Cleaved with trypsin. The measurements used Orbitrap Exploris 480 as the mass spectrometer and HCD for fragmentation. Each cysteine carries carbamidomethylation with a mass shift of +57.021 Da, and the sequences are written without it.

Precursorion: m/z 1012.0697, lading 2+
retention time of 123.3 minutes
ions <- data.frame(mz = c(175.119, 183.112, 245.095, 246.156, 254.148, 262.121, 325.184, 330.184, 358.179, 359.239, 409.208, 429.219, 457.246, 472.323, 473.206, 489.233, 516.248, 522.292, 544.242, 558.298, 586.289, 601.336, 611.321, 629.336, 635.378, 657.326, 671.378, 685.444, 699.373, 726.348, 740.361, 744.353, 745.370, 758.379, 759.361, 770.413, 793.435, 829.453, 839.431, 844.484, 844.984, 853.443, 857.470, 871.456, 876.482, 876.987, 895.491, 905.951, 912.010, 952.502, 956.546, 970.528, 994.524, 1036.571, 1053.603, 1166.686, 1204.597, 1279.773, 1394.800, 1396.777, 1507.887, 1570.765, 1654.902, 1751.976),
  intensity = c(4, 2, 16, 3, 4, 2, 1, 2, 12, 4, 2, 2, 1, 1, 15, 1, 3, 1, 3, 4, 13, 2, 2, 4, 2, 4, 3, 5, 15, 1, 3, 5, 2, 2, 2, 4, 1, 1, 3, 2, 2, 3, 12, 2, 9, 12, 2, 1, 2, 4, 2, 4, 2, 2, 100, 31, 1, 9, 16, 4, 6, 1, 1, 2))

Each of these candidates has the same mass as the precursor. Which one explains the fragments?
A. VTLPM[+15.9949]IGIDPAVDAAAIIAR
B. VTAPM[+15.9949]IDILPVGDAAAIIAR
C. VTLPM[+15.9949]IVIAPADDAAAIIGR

VTAPM[+15.9949]IDILPVGDAAAIIAR, option B. Per candidate, the matched b and y ions number 8 for A, 19 for B and 4 for C.

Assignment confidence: 0.99
Fragment ions:
- 1053.603: y11
- 1166.686: y12
- 245.095: int PM[+15.9949]
- 1394.800: y14
- 473.206: int PM[+15.9949]ID
- 699.373: int PM[+15.9949]IDIL
- 586.289: int PM[+15.9949]IDI
- 876.987: y17 2+ isotope
- 358.179: int PM[+15.9949]I
- 1279.773: y13
- 876.482: y17 2+
- 1507.887: y15
- 744.353: b7
- 685.444: y7
- 359.239: y3
- 970.528: b9
- 175.119: y1
- 629.336: b6
- 254.148: b3-H2O
- 839.431: b8-H2O
- 516.248: b5
- 246.156: y2
- 183.112: b2-H2O
- 912.010: y18 2+
- 956.546: y10
- 611.321: b6-H2O
- 1751.976: y17
- 601.336: a6
- 429.219: int APM[+15.9949]I
- 1036.571: y11-NH3
- 1654.902: y16
- 472.323: y4
- 726.348: b7-H2O